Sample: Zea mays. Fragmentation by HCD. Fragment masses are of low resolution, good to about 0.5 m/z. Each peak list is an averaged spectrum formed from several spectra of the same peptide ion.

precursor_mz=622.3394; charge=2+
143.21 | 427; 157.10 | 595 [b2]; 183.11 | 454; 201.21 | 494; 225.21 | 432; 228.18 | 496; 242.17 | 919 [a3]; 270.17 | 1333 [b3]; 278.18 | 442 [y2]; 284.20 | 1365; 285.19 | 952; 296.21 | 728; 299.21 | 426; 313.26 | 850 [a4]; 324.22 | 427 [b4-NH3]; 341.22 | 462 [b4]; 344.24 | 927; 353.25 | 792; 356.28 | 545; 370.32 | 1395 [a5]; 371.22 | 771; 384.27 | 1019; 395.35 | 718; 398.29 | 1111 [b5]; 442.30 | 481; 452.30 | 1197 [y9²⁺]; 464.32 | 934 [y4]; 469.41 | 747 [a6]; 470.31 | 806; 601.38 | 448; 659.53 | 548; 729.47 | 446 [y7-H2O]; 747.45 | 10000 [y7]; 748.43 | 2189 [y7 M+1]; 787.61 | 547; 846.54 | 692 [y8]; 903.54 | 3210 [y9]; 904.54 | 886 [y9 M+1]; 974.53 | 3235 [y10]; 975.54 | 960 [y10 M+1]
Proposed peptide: VGIAGVPADSVMK
Probability correct: 99%
Mods: none
Elemental formula: C54H94N14O17S
Share of listed intensity explained: 71%